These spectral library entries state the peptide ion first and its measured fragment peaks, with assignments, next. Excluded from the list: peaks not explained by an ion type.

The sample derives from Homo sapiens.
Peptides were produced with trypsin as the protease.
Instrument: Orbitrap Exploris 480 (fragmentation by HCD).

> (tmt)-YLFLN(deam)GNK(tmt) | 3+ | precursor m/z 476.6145
120.081 661 "immonium F"
136.076 71 "immonium Y"
145.061 49 "int(N(deam)G-28)"
172.071 25 "int(GN)"
173.055 60 "int(N(deam)G)"
229.118 36 "int(LN(deam))"
230.170 530 "tag ion"
365.238 120 "a1"
376.275 332 "y1"
393.233 505 "b1"
473.293 88 "y2-17"
478.321 143 "a2"
490.317 159 "y2"
506.318 999 "b2"
530.315 38 "y3-17"
547.340 339 "y3"
625.390 199 "a3"
644.354 77 "y4-18"
645.344 79 "y4-17"
653.386 716 "b3"
662.366 360 "y4"
766.471 53 "b4"
775.453 30 "y5"
P(correct): 0.99

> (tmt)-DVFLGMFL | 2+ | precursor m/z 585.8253
120.081 999 "immonium F"
132.102 46 "y1"
230.170 30 "tag ion"
279.171 84 "y2"
345.197 102 "b1"
416.271 74 "a2"
444.266 180 "b2"
563.338 66 "a3"
591.333 283 "b3"
676.426 52 "a4"
704.420 168 "b4"
761.441 650 "b5"
864.489 38 "a6"
892.479 46 "b6"
P(correct): 0.99

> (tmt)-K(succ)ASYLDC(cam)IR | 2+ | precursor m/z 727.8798
133.043 197 "immonium C(cam)"
136.076 137 "immonium Y"
158.092 116 "y1-17"
175.119 523 "y1"
230.170 680 "tag ion"
271.177 111 "y2-17"
288.202 82 "y2"
430.288 167 "a1"
431.207 114 "y3-17"
448.233 999 "y3"
458.281 396 "b1"
529.316 208 "b2"
616.350 233 "b3"
751.420 91 "a4"
761.403 91 "b4-18"
779.415 352 "b4"
892.498 154 "b5"
926.438 180 "y7"
997.477 455 "y8"
1007.523 545 "b6"
1167.549 128 "b7"
P(correct): 0.90